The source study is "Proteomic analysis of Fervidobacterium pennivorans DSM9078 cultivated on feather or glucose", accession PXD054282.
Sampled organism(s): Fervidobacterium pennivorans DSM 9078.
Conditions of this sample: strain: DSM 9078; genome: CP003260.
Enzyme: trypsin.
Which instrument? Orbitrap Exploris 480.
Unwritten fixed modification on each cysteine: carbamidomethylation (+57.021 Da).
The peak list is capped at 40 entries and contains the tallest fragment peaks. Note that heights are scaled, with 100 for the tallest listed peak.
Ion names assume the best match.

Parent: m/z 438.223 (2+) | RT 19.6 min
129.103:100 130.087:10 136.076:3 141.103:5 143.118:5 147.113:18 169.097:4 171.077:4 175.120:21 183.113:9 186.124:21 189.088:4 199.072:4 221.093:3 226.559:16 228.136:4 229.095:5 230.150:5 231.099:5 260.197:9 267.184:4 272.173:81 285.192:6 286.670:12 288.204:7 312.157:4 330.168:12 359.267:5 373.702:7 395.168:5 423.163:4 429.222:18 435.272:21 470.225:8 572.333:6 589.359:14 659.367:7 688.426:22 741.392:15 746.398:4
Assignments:
m/z 175.120: y(1) +R
m/z 288.204: y(2) +L
m/z 435.272: y(3) +F
m/z 572.333: y(4) +H
m/z 286.670: y(4)(2+)
m/z 659.367: y(5) +S
m/z 746.398: y(6) +S
m/z 373.702: y(6)(2+)
m/z 221.093: b(4)(2+)
m/z 199.072: b(2)-18
m/z 423.163: b(4)-18
m/z 189.088: a(2)
m/z 429.222: p-18(2+)
Match: ESSHFLR, high
Order not shown by the fragments: none
Probable co-eluting peptide: GKVTEVLK/2 at m/z 437.28, with y(1) 147.113, b(2) 186.124, y(2) 260.197, b(3) 285.192, y(3) 359.267, y(5) 589.359, y(6) 688.426